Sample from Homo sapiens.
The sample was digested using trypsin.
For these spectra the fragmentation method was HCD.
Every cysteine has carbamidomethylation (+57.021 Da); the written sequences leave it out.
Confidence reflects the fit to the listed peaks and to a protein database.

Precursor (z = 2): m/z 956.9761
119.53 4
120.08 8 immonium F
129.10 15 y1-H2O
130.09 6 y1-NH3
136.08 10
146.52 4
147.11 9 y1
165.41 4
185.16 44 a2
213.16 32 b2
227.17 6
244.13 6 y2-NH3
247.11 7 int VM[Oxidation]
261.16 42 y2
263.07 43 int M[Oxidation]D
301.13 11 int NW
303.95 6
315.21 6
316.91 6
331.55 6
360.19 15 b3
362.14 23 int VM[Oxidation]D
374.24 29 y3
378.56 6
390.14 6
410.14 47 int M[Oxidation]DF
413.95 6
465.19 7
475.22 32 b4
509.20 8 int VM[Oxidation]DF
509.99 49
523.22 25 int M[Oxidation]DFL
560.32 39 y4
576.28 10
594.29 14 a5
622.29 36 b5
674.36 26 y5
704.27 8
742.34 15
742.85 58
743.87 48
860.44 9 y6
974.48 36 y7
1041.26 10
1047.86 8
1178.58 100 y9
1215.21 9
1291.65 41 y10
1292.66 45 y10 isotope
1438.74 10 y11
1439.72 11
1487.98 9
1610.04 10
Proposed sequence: IVM[Oxidation]DFLGFNWNWINK
Probability: 99%
PTMs: oxidation on M3; Theoretical neutral mass: 1911.9342 Da; Matched intensity: 70%; Taxon: Homo sapiens; Observed mass: 1911.938 Da; Residues whose order the peaks leave open: I1-V2, G7-F8